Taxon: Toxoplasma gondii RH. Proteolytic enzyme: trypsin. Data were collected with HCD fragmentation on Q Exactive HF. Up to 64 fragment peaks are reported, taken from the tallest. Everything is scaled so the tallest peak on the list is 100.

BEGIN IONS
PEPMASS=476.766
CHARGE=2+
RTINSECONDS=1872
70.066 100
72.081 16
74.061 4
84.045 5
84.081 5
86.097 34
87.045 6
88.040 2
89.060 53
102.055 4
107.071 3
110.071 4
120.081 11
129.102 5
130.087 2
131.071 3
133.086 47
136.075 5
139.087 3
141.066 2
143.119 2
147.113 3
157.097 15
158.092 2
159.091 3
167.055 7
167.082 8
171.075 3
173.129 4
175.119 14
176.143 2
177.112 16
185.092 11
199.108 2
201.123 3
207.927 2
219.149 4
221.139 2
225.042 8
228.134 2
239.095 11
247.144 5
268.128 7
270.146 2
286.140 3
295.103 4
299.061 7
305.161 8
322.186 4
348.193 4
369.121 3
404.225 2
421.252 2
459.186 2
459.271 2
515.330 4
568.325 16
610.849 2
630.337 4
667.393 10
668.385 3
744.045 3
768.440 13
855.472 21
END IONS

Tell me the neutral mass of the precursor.
Using (m/z − 1.00728) × 2, the mass is 951.517 Da.

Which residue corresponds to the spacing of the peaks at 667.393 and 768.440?
That is a gap of 101.047, so it matches threonine (T) (residue mass 101.048).

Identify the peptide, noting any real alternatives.
PSTVFVFR (prob. 99%)

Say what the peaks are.
70.066  Imm-P
72.081  Imm-V
74.061  Imm-T
120.081  Imm-F
157.097  a2+
158.092  y1-NH3+
167.082  b2-H2O+
173.129  int TV-CO
175.119  y1+
185.092  b2+
201.123  int TV
219.149  int VF-CO
247.144  int VF
268.128  b3-H2O+
286.140  b3+
305.161  y2-NH3+
322.186  y2+
348.193  int TVF
404.225  y3-NH3+
421.252  y3+
568.325  y4+
667.393  y5+
768.440  y6+
855.472  y7+

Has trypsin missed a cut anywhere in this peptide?
Missed cleavages: none.

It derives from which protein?
M16 family peptidase, putative (BN1205_017120, A0A0F7UYU2), residues 1255 to 1262; number of other genes with the same peptide: 1.

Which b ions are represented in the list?
b2 and b3.

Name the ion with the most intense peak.
The signal at m/z 70.066 is annotated Imm-P: the immonium ion of proline.